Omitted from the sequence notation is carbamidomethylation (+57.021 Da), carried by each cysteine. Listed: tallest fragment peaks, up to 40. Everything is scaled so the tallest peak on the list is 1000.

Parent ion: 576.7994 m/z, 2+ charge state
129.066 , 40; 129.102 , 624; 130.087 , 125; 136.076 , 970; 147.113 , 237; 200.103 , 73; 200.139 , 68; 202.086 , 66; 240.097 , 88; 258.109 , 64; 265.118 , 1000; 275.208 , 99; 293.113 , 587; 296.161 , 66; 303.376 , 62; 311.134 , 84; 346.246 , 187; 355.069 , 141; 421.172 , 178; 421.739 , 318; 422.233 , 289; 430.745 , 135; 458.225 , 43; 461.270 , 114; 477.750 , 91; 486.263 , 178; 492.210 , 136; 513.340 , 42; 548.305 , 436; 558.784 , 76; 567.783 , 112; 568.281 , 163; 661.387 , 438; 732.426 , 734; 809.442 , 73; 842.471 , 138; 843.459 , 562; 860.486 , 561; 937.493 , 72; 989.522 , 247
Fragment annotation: {"y1 +K": 147.113, "y2 +K": 275.208, "y3 +A": 346.246, "y4 +D": 461.270, "y5 +S": 548.305, "y6 +L": 661.387, "y7 +A": 732.426, "y8 +Q": 860.486, "y8(2+)": 430.745, "y9 +E": 989.522, "b2 +YE": 293.113, "b3 +Q": 421.172, "b4 +A": 492.210, "y1-18": 129.102, "y1-17": 130.087, "y8-18": 842.471, "y8-17": 843.459, "y8-18(2+)": 421.739, "y8-17(2+)": 422.233, "y9-18(2+)": 486.263, "a2": 265.118, "precursor-17(2+)": 568.281, "internal-QA": 200.103, "internal-AK": 200.139, "internal-EQ-18": 240.097, "internal-EQ": 258.109, "Y immonium": 136.076}
Proposed peptide: YEQALSDAKK [99%]
Molecular formula: C50H81N13O18
Monoisotopic mass: 1151.5823 Da
Matched intensity: 90%
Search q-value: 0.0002
Residues whose order the peaks leave open: none

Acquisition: The protein sample was treated with trypsin for digestion. Fragmentation method: HCD.